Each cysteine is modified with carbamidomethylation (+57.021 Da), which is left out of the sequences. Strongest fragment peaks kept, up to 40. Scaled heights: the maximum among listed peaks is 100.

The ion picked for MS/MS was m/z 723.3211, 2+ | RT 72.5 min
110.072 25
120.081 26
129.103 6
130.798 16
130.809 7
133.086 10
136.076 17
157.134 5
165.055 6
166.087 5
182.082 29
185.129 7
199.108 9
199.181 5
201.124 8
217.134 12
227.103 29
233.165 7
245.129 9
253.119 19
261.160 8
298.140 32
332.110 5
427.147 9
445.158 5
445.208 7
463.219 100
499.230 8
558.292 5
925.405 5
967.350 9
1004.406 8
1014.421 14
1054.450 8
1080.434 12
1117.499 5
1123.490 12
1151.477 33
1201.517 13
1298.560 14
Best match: FPFEDYSQHIY - 99%
Modifications: none; Formula: C70H88N14O20; Mass error: -1.6 ppm; Explained intensity: 38%; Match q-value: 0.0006; Species: Homo sapiens; Neutral mass: 1444.628 Da; Residues the ladder does not order: D5-Q8
Matched peaks:
110.072 25 Imm-H
120.081 26 Imm-F
129.103 6 ?
130.798 16 ?
130.809 7 ?
133.086 10 ?
136.076 17 Imm-Y
157.134 5 ?
165.055 6 ?
166.087 5 ?
182.082 29 y(1)
185.129 7 ?
199.108 9 ?
199.181 5 ?
201.124 8 ?
217.134 12 a(2)
227.103 29 ?
233.165 7 ?
245.129 9 b(2)
253.119 19 ?
261.160 8 ?
298.140 32 ?
332.110 5 ?
427.147 9 ?
445.158 5 ?
445.208 7 ?
463.219 100 ?
499.230 8 ?
558.292 5 ?
925.405 5 y(7)
967.350 9 ?
1004.406 8 ?
1014.421 14 b(8)
1054.450 8 y(8)
1080.434 12 ?
1117.499 5 ?
1123.490 12 a(9)
1151.477 33 b(9)
1201.517 13 y(9)
1298.560 14 y(10)

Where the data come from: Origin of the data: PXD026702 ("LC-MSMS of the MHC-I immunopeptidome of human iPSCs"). Taxonomy: Homo sapiens. The sample: strain: Fibro-iPSC; material: cells; treatment: interferon gamma; dose: 40 ng/mL; time: 72 hours; extract: MHC class I immunoprecipitation (W6/32). A protease was not used on the sample before the peptides were measured. Acquired on Q Exactive HF.